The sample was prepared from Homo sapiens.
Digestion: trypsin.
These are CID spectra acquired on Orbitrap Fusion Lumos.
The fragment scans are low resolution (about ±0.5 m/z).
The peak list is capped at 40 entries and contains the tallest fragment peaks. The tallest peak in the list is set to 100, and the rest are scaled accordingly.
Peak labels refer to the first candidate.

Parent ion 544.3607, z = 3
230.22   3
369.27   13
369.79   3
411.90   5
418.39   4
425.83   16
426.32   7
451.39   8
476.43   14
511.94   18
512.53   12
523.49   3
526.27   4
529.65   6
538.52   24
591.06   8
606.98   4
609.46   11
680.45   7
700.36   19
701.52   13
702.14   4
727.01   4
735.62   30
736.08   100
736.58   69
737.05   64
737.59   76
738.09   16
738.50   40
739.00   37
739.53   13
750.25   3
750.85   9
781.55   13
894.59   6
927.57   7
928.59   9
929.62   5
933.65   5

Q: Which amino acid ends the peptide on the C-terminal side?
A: The residue is lysine (K).

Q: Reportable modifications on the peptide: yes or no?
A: Yes, this peptide has a TMTpro tag on the N-terminus, a TMTpro tag on K1 and a TMTpro tag on K7.

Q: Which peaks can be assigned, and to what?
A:
y1 451.39
y3 609.46
y4 680.45
y5 781.55
y6 894.59
b1 737.59
b1 2+ 369.27
b2 2+ 425.83
b3 2+ 476.43
b4 2+ 511.94
b6 2+ 591.06
b3-H2O 933.65

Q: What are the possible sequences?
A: [+304.2071]-K[+304.2071]ITAASK[+304.2071]
Estimated confidence: near certain
Runners-up: none close